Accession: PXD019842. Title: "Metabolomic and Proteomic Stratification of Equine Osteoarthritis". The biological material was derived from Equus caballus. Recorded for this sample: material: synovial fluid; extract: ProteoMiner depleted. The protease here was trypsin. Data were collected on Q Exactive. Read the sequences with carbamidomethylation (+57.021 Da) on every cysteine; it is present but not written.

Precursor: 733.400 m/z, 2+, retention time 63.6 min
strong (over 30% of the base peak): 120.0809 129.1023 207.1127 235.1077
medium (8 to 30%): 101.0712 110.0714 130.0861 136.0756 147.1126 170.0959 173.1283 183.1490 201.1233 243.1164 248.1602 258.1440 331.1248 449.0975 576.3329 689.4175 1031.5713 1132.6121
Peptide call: SFVTNDLLGSALTK, secure
Mods: none | Monoisotopic mass: 1464.7824 Da | Intensity explained: 79% | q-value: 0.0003 | Taxon: Equus caballus | Precursor neutral mass: 1464.785 Da
Peak assignments:
120.0809: F immonium
129.1023: y1-H2O
130.0861: y1-NH3
147.1126: y1
173.1283: int(VT-CO)
201.1233: int(VT)
207.1127: a2
235.1077: b2
248.1602: y2
258.1440: int(LGS)
331.1248: int(TND)
576.3329: y6
689.4175: y7
1031.5713: y10
1132.6121: y11